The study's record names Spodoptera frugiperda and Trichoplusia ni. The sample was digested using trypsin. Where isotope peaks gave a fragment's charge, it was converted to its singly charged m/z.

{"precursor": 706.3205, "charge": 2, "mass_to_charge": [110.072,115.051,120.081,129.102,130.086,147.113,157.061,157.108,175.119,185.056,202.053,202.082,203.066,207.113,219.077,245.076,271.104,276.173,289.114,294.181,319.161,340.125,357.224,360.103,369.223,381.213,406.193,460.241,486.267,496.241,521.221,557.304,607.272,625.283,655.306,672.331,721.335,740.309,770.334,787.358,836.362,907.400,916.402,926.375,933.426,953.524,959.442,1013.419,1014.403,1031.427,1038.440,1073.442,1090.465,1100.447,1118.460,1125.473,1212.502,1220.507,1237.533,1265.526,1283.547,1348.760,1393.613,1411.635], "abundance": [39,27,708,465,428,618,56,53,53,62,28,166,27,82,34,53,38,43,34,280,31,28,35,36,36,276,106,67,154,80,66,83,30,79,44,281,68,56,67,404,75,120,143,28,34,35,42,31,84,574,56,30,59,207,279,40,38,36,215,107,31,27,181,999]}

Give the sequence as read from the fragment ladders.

The uncharged mass of the precursor at m/z 706.3205 (2+) is 1410.626 Da.

Take water plus a proton (19.018) as the start and read the y series from the C-terminus:
y1 147.113: +128.095 = K
y2 294.181: +147.068 = F
y3 381.213: +87.032 = S
y4 496.241: +115.028 = D
y5 625.283: +129.042 = E
y6 740.309: +115.026 = D
y ion 926.375: +186.066 = possibly W, or A + D, or E + G (order not shown)
The gap from the last y ion to the whole peptide (MH+) is 485.26, which corresponds to a stretch of undetermined residues

b ions, from the N-terminus, starting at a proton (1.007):
b ion 357.224: +356.217 = a stretch of undetermined residues
b ion 486.267: +129.043 = E
b ion 557.304: +71.037 = A
b ion 672.331: +115.027 = D
b ion 787.358: +115.027 = D
b ion 916.402: +129.044 = E
b ion 1031.427: +115.025 = D
b ion 1118.460: +87.033 = S
b ion 1265.526: +147.066 = F
Final b -> MH+ less water: 128.10 = K

Result: <356.217>EADDEDSFK, incomplete where a mass is shown.

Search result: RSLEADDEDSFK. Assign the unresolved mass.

Gap 356.217 -> RSL (356.217)
Total: 1410.626 Da calculated, 1410.626 Da from the precursor.

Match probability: 0.99
Ion assignments: 1411.635 (precursor), 120.081 (F immonium), 147.113 (y1), 1031.427 (b9), 129.102 (y1-H2O), 130.086 (y1-NH3), 787.358 (b7), 672.331 (b6), 294.181 (y2), 1118.460 (b10), 381.213 (y3), 1237.533 (y11-H2O), 1100.447 (b10-H2O), 486.267 (b4), 916.402 (b8), 1265.526 (b11), 1014.403 (b9-NH3), 557.304 (b5), 496.241 (y4), 625.283 (y5), 770.334 (b7-NH3), 185.056 (int DS-H2O), 1090.465 (a10), 740.309 (y6), 245.076 (int DE), 655.306 (b6-NH3), 276.173 (y2-H2O), 360.103 (int DDE), 357.224 (b3), 1013.419 (b9-H2O), 607.272 (y5-H2O), 926.375 (y8), 203.066 (int DS)